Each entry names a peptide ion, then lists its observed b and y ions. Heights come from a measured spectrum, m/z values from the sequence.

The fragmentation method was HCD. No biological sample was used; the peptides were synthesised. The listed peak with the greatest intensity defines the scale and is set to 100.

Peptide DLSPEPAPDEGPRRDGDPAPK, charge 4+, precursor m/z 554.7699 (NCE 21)
147.113 <1> y(1); 229.118 <48> b(2); 244.166 <2> y(2); 316.150 <40> b(3); 389.207 <1> y(11)+++;
412.255 <17> y(4); 413.203 <1> b(4); 432.221 <5> y(12)+++; 502.915 <1> y(14)+++; 542.246 <1> b(5);
558.945 <25> y(16)+++; 583.307 <1> y(11)++; 584.304 <1> y(6); 601.959 <3> y(17)+++; 634.310 <100> y(18)+++;
647.829 <2> y(12)++; 658.305 <1> b(19)+++; 663.320 <44> y(19)+++; 705.342 <1> y(13)++; 753.868 <1> y(14)++;
837.913 <13> y(16)++; 902.435 <1> y(17)++

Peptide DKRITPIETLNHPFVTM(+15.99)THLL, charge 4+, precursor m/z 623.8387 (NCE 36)
132.102 <32> y(1); 200.619 <1> b(3)++; 242.150 <8> y(4)++; 244.129 <4> b(2); 245.186 <19> y(2);
257.161 <2> b(4)++; 307.685 <16> b(5)++; 352.201 <4> b(9)+++; 356.211 <100> b(6)++; 366.191 <4> y(6)++;
382.245 <20> y(3); 400.230 <11> b(3); 412.753 <55> b(7)++; 473.597 <3> b(12)+++; 477.274 <22> b(8)++;
483.293 <9> y(4); 489.260 <2> y(8)++; 513.314 <8> b(4); 527.798 <9> b(9)++; 537.786 <22> y(9)++;
554.970 <2> b(14)+++; 606.316 <9> y(10)++; 614.362 <46> b(5); 626.998 <4> y(16)+++; 630.328 <7> y(5);
641.362 <9> b(11)++; 663.337 <7> y(11)++; 709.891 <12> b(12)++; 719.879 <6> y(12)++; 731.376 <14> y(6);
750.056 <3> b(19)+++; 750.409 <2> y(19)+++; 758.418 <4> b(13)++; 770.403 <21> y(13)++; 824.499 <10> b(7);
830.444 <10> y(7); 834.924 <23> y(14)++; 881.486 <4> b(15)++; 891.466 <6> y(15)++; 939.993 <4> y(16)++;
953.541 <7> b(8); 977.512 <9> y(8); 1074.565 <19> y(9); 1281.716 <2> b(11)

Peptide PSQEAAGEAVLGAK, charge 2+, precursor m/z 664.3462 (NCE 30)
147.113 <72> y(1); 185.092 <52> b(2); 218.150 <17> y(2); 275.171 <54> y(3); 313.151 <29> b(3);
388.255 <34> y(4); 442.193 <54> b(4); 513.230 <37> b(5); 558.361 <21> y(6); 744.425 <100> y(8);
815.462 <63> y(9); 886.499 <90> y(10); 1015.542 <56> y(11); 1143.600 <28> y(12); 1230.632 <41> y(13)

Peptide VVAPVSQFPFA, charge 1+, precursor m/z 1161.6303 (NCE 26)
237.123 <2> y(2); 270.181 <3> b(3); 334.176 <40> y(3); 367.234 <6> b(4); 466.302 <9> b(5);
481.245 <33> y(4); 553.334 <6> b(6); 609.303 <4> y(5); 681.393 <32> b(7); 696.335 <7> y(6);
828.461 <100> b(8); 892.456 <54> y(8); 925.514 <3> b(9); 963.493 <23> y(9); 1072.583 <4> b(10)

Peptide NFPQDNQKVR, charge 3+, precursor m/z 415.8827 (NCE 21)
175.119 <1> y(1); 262.119 <8> b(2); 274.187 <1> y(2); 322.696 <1> y(5)++; 380.209 <1> y(6)++;
444.238 <4> y(7)++; 492.765 <100> y(8)++; 566.299 <2> y(9)++; 644.384 <1> y(5); 759.411 <2> y(6);
887.469 <1> y(7)

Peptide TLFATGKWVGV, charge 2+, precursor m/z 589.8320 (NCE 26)
118.086 <28> y(1); 175.108 <47> y(2); 215.139 <98> b(2); 362.207 <38> b(3); 482.766 <11> y(9)++;
645.372 <24> y(6); 746.420 <55> y(7); 817.457 <45> y(8); 905.488 <19> b(8); 964.525 <100> y(9);
1004.556 <25> b(9); 1061.578 <39> b(10)

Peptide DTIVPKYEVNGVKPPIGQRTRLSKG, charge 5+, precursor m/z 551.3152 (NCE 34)
204.134 <6> y(2); 217.082 <41> b(2); 291.166 <1> y(3); 330.166 <8> b(3); 404.250 <1> y(4);
404.911 <2> y(11)+++; 429.234 <3> b(4); 437.261 <26> y(12)+++; 479.960 <4> y(13)+++; 501.794 <1> y(9)++;
514.284 <3> b(14)+++; 523.282 <4> b(9)++; 531.990 <4> y(15)+++; 558.336 <4> y(10)++; 570.004 <12> y(16)+++;
603.027 <11> y(17)+++; 606.862 <38> y(11)++; 646.041 <10> y(18)+++; 655.389 <100> y(12)++; 661.399 <1> y(6);
700.396 <46> y(19)+++; 719.436 <24> y(13)++; 743.094 <24> y(20)+++; 768.970 <3> y(14)++; 775.445 <33> y(21)+++;
797.481 <12> y(15)++; 854.502 <17> y(16)++; 904.037 <8> y(17)++; 968.558 <5> y(18)++; 1050.090 <9> y(19)++

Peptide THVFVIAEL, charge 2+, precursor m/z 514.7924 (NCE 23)
132.102 <81> y(1); 243.129 <60> b(4)++; 261.145 <23> y(2); 332.182 <15> y(3); 384.724 <27> b(7)++;
445.266 <6> y(4); 449.245 <22> b(8)++; 485.251 <14> b(4); 584.319 <45> b(5); 697.403 <77> b(6);
768.440 <100> b(7); 897.483 <97> b(8)

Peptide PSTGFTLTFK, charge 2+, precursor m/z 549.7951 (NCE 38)
147.113 <77> y(1); 185.092 <69> b(2); 286.140 <9> b(3); 294.181 <71> y(2); 343.161 <5> b(4);
395.229 <100> y(3); 490.230 <9> b(5); 508.313 <41> y(4); 609.361 <35> y(5); 704.361 <4> b(7);
756.429 <18> y(6); 813.451 <43> y(7); 914.498 <43> y(8); 1001.530 <79> y(9)

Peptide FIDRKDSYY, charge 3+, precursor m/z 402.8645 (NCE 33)
182.081 <100> y(1); 261.160 <7> b(2); 345.145 <7> y(2); 388.208 <2> b(6)++; 416.203 <4> y(6)++;
431.725 <5> b(7)++; 473.717 <11> y(7)++; 530.259 <15> y(8)++; 532.288 <5> b(4); 775.410 <13> b(6);
862.442 <6> b(7); 946.427 <6> y(7)

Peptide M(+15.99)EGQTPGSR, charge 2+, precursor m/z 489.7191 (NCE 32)
175.119 <14> y(1); 277.085 <32> b(2); 416.225 <100> y(4); 517.273 <30> y(5); 645.331 <9> y(6);
702.353 <72> y(7); 831.396 <11> y(8)

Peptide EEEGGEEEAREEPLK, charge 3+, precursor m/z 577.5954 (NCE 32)
147.113 <21> y(1); 259.092 <11> b(2); 357.250 <22> y(3); 386.222 <2> y(6)++; 421.740 <7> y(7)++;
486.261 <8> y(8)++; 550.783 <25> y(9)++; 615.304 <14> y(10)++; 643.815 <30> y(11)++; 672.326 <100> y(12)++;
736.847 <44> y(13)++; 801.368 <4> y(14)++; 1116.444 <6> b(10)